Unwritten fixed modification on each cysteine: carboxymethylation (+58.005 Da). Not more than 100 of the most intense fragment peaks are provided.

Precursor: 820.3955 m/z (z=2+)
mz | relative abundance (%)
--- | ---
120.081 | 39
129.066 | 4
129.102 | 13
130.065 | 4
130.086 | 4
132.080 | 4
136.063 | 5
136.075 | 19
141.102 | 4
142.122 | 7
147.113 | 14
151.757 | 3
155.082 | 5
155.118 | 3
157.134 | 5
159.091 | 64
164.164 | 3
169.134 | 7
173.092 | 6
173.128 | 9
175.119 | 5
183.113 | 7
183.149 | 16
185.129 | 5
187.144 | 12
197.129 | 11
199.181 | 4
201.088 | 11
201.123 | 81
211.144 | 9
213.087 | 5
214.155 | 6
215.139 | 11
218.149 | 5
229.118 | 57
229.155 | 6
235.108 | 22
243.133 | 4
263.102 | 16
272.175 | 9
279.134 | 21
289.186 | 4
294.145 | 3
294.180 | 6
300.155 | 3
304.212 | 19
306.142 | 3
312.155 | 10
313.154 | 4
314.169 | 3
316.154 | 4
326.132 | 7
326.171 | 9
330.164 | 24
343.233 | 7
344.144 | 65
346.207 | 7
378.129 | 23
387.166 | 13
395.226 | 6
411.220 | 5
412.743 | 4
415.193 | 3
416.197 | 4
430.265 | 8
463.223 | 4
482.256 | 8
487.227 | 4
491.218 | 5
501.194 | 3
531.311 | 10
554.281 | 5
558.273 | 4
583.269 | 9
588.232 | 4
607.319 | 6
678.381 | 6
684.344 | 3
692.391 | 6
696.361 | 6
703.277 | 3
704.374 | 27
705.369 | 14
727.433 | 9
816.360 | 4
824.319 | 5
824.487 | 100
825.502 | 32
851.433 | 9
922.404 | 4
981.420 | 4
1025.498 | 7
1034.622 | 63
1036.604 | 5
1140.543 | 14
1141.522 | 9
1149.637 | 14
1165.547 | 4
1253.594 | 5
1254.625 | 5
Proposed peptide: AEWLDSIELGDYTK (0.80)
Observed mass: 1638.776 Da
Interpreted peaks: y1-H2O = 129.102; y1-NH3 = 130.086; imm. Y = 136.075; y1 = 147.113; imm. W = 159.091; a2 = 173.092; b2 = 201.088; b3 = 387.166; y3 = 411.220; y5 = 583.269; y6 = 696.361; y9 = 1025.498; y10 = 1140.543

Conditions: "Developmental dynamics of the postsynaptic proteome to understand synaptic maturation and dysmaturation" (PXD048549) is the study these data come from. Species in the dataset: Callithrix jacchus and Mus musculus. Sample conditions: health: normal; time: adult; extract: postsynaptic density fraction. Peptides were generated by digestion with trypsin. Which instrument and fragmentation? Q Exactive HF-X and HCD.